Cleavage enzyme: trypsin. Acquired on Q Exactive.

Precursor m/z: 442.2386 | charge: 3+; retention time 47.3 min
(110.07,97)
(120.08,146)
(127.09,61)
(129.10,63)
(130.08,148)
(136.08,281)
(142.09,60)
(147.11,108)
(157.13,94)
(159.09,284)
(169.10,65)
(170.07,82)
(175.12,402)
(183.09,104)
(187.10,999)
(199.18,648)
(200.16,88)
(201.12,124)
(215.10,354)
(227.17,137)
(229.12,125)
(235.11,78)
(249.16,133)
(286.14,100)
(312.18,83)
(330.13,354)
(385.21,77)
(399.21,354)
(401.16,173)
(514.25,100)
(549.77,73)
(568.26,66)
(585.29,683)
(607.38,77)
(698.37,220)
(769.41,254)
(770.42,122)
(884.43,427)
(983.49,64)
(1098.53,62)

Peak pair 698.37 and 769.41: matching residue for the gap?
The separation is 71.04, consistent with alanine (A) at residue mass 71.04.

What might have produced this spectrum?
1) IIDVDALWSHR, probability 99%

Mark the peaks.
H immonium 110.07; W immonium 159.09; y1 175.12; a2 199.18; internal ID-CO 201.12; internal DV 215.10; b2 227.17; internal ID 229.12; internal VDA 286.14; y2 312.18; internal DVD 330.13; y6^2 385.21; y3 399.21; internal DVDA 401.16; y9^2 549.77; y4-NH3 568.26; y4 585.29; y5 698.37; y6 769.41; y7 884.43; y9 1098.53

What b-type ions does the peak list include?
b2.